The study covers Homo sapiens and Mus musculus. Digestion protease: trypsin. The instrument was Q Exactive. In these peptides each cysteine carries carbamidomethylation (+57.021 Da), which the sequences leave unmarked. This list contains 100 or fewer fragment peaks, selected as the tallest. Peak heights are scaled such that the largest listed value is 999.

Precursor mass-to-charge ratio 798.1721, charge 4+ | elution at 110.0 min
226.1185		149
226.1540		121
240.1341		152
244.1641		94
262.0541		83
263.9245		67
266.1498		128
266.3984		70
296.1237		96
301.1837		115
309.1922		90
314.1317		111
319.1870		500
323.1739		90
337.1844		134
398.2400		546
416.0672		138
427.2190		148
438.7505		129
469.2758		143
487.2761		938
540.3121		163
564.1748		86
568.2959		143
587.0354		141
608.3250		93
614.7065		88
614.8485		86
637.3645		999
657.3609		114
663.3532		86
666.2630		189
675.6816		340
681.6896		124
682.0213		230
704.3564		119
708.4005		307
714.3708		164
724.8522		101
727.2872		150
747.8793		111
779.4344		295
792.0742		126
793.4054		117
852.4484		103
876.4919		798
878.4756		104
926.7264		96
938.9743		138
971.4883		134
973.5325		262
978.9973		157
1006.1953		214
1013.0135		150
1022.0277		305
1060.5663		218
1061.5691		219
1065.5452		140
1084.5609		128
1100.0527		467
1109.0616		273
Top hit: SSPSEILQELGKGSTHPQPGVSPPAAPAAPGPK, probability 90%
Modified residues: none
Monoisotopic mass: 3188.6466 Da
Share of listed intensity explained: 68%
Bond coverage: 14 of 32
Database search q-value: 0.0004
Taxon: Homo sapiens
Neutral mass: 3188.659 Da
Order not shown by the fragments: S1-L7, Q8-L10, G11-Q18, P19-V21, P32-K33
Fragment annotation:
ion	m/z
y2	244.1641
y3	301.1837
y4	398.2400
y5	469.2758
y6	540.3121
y7	637.3645
y7 2+	319.1870
y8	708.4005
y9	779.4344
y10	876.4919
y10 2+	438.7505
y11	973.5325
y11 2+	487.2761
y12	1060.5663
y15 2+	657.3609
b7	714.3708
b10	1084.5609
b18 2+	938.9743
b21 2+	1065.5452
b22 2+	1109.0616
y2-H2O	226.1540
b19-NH3 2+	978.9973
b22-H2O 2+	1100.0527
int PQ	226.1185
int PAA	240.1341
int PPA	266.1498
int PSE-H2O	296.1237
int PSE	314.1317
int PPAA	337.1844
int PSEI	427.2190
y12 iso1	1061.5691